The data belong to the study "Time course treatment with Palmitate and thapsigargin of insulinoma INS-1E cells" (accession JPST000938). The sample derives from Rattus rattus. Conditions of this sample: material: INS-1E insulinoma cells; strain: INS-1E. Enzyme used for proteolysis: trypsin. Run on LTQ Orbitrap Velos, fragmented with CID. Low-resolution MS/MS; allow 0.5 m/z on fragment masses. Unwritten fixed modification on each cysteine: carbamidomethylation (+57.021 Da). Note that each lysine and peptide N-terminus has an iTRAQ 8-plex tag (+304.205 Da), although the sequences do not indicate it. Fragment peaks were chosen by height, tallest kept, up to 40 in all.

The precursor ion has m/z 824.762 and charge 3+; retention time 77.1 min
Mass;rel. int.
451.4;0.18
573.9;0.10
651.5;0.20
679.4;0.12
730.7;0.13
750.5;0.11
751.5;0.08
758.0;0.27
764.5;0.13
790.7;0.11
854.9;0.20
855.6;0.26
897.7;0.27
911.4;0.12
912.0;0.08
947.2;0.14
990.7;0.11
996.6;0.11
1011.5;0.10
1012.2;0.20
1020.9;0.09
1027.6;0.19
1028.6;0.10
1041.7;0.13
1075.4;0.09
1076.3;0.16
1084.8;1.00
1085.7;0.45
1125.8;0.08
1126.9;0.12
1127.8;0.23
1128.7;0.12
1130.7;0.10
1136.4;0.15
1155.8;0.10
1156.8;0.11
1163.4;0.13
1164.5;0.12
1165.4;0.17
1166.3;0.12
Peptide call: STGEAFVQFASQEIAEK, carrying a sodium ion in place of a proton (+21.982 Da) at an undetermined site - 90%
Observed mass: 2471.264 Da
Fragment assignments:
897.7	y13^2 or b6
854.9	b13^2
651.5	y3
451.4	y1
947.2	b15^2
764.5	y4
679.4	b4
990.7	y15^2
750.5	b5
996.6	b7
1011.5	b16^2
1130.7	y7